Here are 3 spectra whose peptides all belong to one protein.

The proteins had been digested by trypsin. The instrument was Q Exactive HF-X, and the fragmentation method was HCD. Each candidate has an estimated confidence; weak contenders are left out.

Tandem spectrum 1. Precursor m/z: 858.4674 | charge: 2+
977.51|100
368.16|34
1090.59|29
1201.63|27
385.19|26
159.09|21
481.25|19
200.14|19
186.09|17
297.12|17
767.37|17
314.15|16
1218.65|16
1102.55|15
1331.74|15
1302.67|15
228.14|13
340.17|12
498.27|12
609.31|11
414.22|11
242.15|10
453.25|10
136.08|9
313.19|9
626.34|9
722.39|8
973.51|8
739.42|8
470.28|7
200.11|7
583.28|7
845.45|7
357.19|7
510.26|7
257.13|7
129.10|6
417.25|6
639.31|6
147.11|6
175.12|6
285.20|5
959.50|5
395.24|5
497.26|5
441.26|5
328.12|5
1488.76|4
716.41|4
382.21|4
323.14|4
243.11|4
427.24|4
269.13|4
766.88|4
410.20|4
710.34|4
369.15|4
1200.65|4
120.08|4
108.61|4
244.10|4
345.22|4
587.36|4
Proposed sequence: ANAGAIQLPIGAEDTFK - secure, 99%
Peak identities:
- 120.08: immonium F
- 129.10: y1-18
- 147.11: y1
- 186.09: b2
- 200.11: internal AGA
- 242.15: internal IQ
- 243.11: internal NAG
- 257.13: b3
- 297.12: b4-17
- 313.19: internal AIQ
- 314.15: b4
- 357.19: a5
- 368.16: b5-17
- 385.19: b5
- 395.24: y3
- 470.28: a6
- 481.25: b6-17
- 498.27: b6
- 510.26: y4
- 583.28: internal PIGAED
- 609.31: b7-17
- 626.34: b7
- 639.31: y5
- 710.34: y6
- 722.39: b8-17
- 739.42: b8
- 767.37: y7
- 959.50: y9-18
- 977.51: y9
- 1090.59: y10
- 1200.65: y11-18
- 1201.63: y11-17
- 1218.65: y11
- 1331.74: y12

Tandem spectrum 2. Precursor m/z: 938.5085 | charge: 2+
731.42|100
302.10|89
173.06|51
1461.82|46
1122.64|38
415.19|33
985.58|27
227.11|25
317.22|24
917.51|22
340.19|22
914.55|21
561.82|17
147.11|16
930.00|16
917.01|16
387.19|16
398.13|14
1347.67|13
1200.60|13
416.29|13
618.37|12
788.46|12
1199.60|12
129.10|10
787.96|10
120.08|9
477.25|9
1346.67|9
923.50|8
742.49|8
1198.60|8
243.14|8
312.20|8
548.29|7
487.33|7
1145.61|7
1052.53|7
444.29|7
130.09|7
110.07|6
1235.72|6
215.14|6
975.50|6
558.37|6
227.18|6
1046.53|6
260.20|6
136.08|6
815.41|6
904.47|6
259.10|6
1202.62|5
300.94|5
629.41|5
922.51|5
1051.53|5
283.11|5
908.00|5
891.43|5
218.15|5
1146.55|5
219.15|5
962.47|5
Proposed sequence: [Carbamyl]-EEIPEIHAGDIAAAVGLK - probable, 90%
Peak identities:
- 110.07: immonium H
- 129.10: y1-18
- 130.09: y1-17
- 147.11: y1
- 173.06: b1
- 215.14: internal EI-28
- 227.11: internal PE
- 243.14: internal EI
- 260.20: y2
- 302.10: b2
- 317.22: y3
- 340.19: internal EIP
- 387.19: a3
- 415.19: b3
- 416.29: y4
- 477.25: internal PEIH
- 487.33: y5
- 548.29: internal PEIHA
- 558.37: y6
- 561.82: y12(2+)
- 618.37: y13(2+)
- 629.41: y7
- 731.42: y15(2+)
- 742.49: y8
- 787.96: y16(2+)
- 788.46: y16(2+)+i
- 891.43: b7
- 914.55: y10
- 930.00: parent-17(2+)
- 962.47: b8
- 985.58: y11
- 1122.64: y12
- 1235.72: y13
- 1461.82: y15

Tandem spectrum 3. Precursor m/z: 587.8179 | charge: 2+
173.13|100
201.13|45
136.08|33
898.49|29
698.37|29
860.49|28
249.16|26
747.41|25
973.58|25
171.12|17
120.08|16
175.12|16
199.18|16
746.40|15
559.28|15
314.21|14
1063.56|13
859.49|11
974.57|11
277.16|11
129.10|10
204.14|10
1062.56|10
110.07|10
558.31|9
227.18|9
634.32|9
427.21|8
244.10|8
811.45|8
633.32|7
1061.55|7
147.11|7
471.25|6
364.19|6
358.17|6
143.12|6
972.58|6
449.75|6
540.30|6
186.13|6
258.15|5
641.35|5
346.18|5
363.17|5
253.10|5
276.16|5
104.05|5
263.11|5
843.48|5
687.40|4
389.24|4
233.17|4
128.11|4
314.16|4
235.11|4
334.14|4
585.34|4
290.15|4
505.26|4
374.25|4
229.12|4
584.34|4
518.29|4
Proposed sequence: LYSLGTLHDR - probable, 90%
Peak identities:
- 110.07: immonium H
- 136.08: immonium Y
- 175.12: y1
- 249.16: a2
- 258.15: internal SLG
- 277.16: b2
- 290.15: y2
- 346.18: b3-18
- 364.19: b3
- 427.21: y3
- 449.75: y8(2+)
- 540.30: y4
- 641.35: y5
- 698.37: y6
- 811.45: y7
- 898.49: y8
- 1061.55: y9

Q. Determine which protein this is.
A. Elongation factor G (fusA, A0A1D2JVD7, Brochothrix thermosphacta).

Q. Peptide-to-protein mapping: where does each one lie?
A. LYSLGTLHDR (145-154), ANAGAIQLPIGAEDTFK (157-173), EEIPEIHAGDIAAAVGLK (362-379).

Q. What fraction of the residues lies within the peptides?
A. covered=45; length=691 residues; coverage=7%